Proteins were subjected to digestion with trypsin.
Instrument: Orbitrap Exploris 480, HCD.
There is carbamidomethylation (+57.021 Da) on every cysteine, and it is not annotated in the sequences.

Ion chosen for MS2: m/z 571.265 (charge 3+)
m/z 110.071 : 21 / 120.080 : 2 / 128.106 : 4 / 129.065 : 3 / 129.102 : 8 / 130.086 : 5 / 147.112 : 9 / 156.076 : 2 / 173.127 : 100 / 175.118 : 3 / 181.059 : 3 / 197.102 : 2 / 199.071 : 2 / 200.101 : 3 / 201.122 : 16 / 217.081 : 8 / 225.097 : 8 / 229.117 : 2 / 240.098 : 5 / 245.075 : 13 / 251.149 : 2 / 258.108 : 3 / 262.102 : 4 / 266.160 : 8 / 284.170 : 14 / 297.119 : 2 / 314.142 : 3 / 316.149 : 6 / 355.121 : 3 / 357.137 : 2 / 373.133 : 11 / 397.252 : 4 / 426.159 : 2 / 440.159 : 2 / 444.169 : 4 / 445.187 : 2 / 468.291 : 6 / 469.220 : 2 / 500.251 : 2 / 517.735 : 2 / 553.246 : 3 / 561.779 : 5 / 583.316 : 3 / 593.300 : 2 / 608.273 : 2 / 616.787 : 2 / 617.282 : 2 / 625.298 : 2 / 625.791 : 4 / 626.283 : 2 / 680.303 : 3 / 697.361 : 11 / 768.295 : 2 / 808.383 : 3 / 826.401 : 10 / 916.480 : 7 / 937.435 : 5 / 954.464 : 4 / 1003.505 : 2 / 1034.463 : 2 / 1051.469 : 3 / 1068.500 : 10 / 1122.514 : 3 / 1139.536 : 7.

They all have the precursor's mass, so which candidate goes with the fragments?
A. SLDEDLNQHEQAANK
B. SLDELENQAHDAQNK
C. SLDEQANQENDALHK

Option C.

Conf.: high
Identified fragments: 110.071 imm. H, 129.102 y1-H2O, 130.086 y1-NH3, 147.112 y1, 173.127 a2, 200.101 int QA, 201.122 b2, 217.081 int DE-CO, 229.117 int LD, 240.098 int EQ-H2O, 245.075 int DE, 251.149 int LH, 258.108 int EQ, 266.160 y2-H2O, 284.170 y2, 314.142 int QAN, 316.149 b3, 355.121 int DEQ-H2O, 373.133 int DEQ, 397.252 y3, 444.169 int DEQA, 445.187 b4, 468.291 y4, 469.220 y8-NH3 2+, 583.316 y5, 625.298 y11-H2O 2+, 625.791 y11-NH3 2+, 626.283 b6-H2O, 697.361 y6, 808.383 y7-H2O, 826.401 y7, 937.435 y8-NH3, 954.464 y8, 1051.469 y9-NH3, 1068.500 y9, 1122.514 y10-NH3, 1139.536 y10